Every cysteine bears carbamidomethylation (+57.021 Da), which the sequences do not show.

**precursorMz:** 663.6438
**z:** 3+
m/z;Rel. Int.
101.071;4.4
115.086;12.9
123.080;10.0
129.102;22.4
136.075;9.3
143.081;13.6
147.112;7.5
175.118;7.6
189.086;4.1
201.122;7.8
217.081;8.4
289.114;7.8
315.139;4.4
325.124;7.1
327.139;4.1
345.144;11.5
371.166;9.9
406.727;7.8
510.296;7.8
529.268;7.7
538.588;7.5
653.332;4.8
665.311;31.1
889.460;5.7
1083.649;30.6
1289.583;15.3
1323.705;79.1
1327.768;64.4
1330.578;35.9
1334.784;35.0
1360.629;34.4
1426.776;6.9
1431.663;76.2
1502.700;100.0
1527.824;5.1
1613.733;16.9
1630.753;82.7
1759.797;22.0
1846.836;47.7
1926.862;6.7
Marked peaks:
  101.07 Imm-Q
  115.09 a2+
  143.08 b2+
  175.12 y1+
  189.09 internal SE-CO
  217.08 internal SE
  289.11 internal SNS
  1289.58 y11+
  1360.63 y12+
  1431.66 y13+
  1502.70 y14+
  1613.73 y15-NH3+
  1630.75 y15+
  1759.80 y16+
  1846.84 y17+
Candidates:
1. AASEQAAANSNSRDSWAPR - good
Mods: none
Molecular formula: C80H125N29O31
Explained intensity: 51%
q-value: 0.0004
Organism: Mus musculus
Residues whose order the peaks leave open: N9-P18

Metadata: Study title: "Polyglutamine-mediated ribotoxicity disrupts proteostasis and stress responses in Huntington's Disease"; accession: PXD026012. Species listed for the study: Homo sapiens and Mus musculus. Sample conditions: method: HCD, Orbitrap MS/MS peak list (MaxQuant). Proteolytic enzyme: trypsin. Processing: isotope clusters collapsed and converted to charge 1; other peaks left as measured.